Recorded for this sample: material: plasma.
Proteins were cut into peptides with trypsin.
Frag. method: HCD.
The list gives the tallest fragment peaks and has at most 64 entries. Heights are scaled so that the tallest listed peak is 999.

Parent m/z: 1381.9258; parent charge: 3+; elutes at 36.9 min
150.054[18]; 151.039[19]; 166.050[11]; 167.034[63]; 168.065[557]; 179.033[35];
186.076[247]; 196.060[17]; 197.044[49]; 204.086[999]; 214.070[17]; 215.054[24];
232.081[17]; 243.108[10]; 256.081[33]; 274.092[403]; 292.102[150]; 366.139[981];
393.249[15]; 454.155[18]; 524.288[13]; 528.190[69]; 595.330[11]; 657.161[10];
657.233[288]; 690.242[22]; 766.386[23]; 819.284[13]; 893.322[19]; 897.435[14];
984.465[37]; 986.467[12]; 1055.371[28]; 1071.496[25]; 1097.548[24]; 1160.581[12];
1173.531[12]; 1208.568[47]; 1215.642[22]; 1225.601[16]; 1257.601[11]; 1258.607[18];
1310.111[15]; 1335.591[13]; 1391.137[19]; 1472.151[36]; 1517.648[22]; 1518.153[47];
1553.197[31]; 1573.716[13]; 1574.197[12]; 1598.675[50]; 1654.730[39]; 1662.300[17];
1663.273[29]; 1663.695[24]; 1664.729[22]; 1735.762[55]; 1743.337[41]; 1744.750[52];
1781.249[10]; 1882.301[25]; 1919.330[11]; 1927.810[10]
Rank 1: TLNQSSDELQLSMGNAMFVK carrying about 1931 Da of N-glycan of unsettled composition (90%)
Matched peaks: 393.249 = y3, 524.288 = y4, 595.330 = y5, 766.386 = y7, 897.435 = y8, 984.465 = y9, 1097.548 = y10, 1225.601 = y11, 1208.568 = y11-NH3, 168.065 = oxonium HexNAc-2H2O, 186.076 = oxonium HexNAc-H2O, 204.086 = oxonium HexNAc, 366.139 = oxonium HexHexNAc, 528.190 = oxonium Hex2HexNAc, 1310.111 = Y2++, 1391.137 = Y3++, 1472.151 = Y4++, 1553.197 = Y5++, 243.108 = internal-NQ